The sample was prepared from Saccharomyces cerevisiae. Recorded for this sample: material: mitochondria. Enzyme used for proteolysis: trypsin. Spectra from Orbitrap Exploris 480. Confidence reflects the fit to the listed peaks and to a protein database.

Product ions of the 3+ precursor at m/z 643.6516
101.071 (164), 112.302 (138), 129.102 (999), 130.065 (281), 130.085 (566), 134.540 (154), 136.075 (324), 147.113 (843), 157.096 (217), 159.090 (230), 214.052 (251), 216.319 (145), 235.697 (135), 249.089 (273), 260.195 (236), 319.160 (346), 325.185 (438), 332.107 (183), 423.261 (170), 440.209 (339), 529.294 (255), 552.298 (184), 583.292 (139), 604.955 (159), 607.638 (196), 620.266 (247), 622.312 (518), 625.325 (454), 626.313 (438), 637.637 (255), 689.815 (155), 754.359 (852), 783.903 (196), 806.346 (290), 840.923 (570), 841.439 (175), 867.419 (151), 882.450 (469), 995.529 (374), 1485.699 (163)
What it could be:
- TM[Oxidation]NKEWQLKSDEYLK 0.99
Mods: oxidation on M2; Formula: C85H133N21O28S; Calculated mass: 1927.9350 Da; Matched intensity: 63%; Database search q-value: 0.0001; Protein match: Cytochrome c oxidase subunit 5A, mitochondrial (COX5A, P00424); Taxon: Saccharomyces cerevisiae
Fragment annotation: 129.102 = y1-H2O+, 754.359 = y6+, 147.113 = y1+, 840.923 = y13++, 130.085 = y1-NH3+, 622.312 = precursor-CH4SO+++, 882.450 = y7+, 995.529 = y8+, 136.075 = Imm-Y, 806.346 = b6+, 249.089 = b2+, 637.637 = precursor-H2O+++, 620.266 = b5+, 260.195 = y2+, 159.090 = Imm-W, 783.903 = y12++, 552.298 = y4+, 332.107 = int(SDE), 423.261 = y3+, 101.071 = Imm-Q